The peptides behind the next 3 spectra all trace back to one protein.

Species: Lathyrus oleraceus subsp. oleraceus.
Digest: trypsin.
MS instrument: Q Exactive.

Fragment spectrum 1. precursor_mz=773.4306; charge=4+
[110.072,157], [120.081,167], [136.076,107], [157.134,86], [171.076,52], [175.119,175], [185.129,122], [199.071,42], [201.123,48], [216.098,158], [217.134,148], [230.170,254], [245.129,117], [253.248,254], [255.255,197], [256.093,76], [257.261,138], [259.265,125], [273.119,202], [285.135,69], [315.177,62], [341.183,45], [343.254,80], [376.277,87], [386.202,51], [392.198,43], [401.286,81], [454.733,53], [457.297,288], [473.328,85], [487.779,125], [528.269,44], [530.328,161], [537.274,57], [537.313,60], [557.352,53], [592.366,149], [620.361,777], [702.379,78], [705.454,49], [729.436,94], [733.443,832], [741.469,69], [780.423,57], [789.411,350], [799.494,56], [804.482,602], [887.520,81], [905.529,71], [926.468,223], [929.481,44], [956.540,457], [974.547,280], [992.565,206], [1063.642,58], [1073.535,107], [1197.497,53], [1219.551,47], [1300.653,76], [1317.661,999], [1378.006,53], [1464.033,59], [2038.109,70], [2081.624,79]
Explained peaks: y1 (175.119), y3 (401.286), y4 (530.328), y6 (702.379), y7 (789.411), y8 (926.468), y9 (1073.535), y9++ (537.274), y11 (1317.661), b1 (343.254), b2 (457.297), b3 (620.361), b4 (733.443), b5 (804.482), b6 (905.529), b7 (992.565), y7-H2O++ (386.202), y8-H2O++ (454.733), y9-H2O++ (528.269), b6-H2O (887.520), b7-H2O (974.547), a3 (592.366), a4 (705.454), LA-CO internal (157.134), LA internal (185.129), LS internal (201.123), SQ internal (216.098), PF-CO internal (217.134), PF internal (245.129), SQG internal (273.119), FH internal (285.135), PFF internal (392.198), H immonium (110.072), F immonium (120.081), Y immonium (136.076), whole tag (230.170)
Matches: {"[TMT6plex]-INYLATSVIALSQGIPFFHSGDEILR": "very strong"}

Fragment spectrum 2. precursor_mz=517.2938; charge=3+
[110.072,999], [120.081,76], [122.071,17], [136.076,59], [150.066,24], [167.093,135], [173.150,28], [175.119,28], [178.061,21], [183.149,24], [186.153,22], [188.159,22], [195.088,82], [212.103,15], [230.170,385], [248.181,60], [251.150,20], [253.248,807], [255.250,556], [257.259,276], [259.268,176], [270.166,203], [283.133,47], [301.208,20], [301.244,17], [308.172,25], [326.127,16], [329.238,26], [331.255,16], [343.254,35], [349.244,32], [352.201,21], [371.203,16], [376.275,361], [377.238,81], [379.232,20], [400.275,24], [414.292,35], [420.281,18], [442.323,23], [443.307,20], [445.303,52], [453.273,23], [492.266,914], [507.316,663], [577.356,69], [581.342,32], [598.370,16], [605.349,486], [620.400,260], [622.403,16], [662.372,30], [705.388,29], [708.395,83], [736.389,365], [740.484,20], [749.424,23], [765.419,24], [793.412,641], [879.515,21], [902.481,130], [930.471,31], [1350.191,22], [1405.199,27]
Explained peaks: y1 (376.275), y2 (507.316), y3 (620.400), y4++ (379.232), b1 (377.238), b2 (492.266), b3 (605.349), b4 (736.389), b5 (793.412), b6 (930.471), a1 (349.244), a3 (577.356), a4 (708.395), a5 (765.419), a6 (902.481), GH-CO internal (167.093), GH internal (195.088), HI internal (251.150), GHI internal (308.172), MGH internal (326.127), H immonium (110.072), F immonium (120.081), whole tag (230.170)
Matches: {"[TMT6plex]-FDLMGHIMK[TMT6plex]": "very strong"}

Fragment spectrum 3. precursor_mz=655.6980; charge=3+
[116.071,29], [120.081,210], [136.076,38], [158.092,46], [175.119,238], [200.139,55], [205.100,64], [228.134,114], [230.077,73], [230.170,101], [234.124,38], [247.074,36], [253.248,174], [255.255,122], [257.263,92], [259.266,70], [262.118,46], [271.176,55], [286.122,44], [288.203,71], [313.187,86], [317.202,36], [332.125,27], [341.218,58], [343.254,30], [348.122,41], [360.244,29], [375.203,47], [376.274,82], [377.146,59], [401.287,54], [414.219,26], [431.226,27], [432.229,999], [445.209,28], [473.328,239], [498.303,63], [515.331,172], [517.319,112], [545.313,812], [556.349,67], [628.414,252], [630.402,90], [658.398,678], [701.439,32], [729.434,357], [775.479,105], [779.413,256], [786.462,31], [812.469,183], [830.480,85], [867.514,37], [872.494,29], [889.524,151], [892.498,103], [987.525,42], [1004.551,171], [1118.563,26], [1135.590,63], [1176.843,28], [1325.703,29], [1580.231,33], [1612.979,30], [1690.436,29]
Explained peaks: y1 (175.119), y2 (288.203), y3 (401.287), y4 (515.331), y5 (628.414), y6 (775.479), y7 (889.524), y8 (1004.551), y9 (1135.590), b1 (317.202), b2 (432.229), b3 (545.313), b4 (658.398), b5 (729.434), b6 (830.480), y1-NH3 (158.092), y2-NH3 (271.176), y4-NH3 (498.303), y7-NH3 (872.494), y8-NH3 (987.525), y9-NH3 (1118.563), b2-H2O (414.219), b6-H2O (812.469), a3 (517.319), a4 (630.402), a5 (701.439), LN-CO internal (200.139), LN internal (228.134), DN internal (230.077), NF-CO internal (234.124), MD internal (247.074), NF internal (262.118), LNL internal (341.218), TMD internal (348.122), NFL internal (375.203), DNF internal (377.146), F immonium (120.081), whole tag (230.170)
Matches: {"[TMT6plex]-SDILATMDNFLNLLR": "very strong"}

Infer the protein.
Pullulanase 1 (KIW84_064685, A0A9D4WD95, Pisum sativum).

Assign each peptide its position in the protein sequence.
FDLMGHIMK (538-546), INYLATSVIALSQGIPFFHSGDEILR (732-757), SDILATMDNFLNLLR (815-829).

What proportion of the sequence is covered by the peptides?
Covered: 50 of 952 residues = 5%.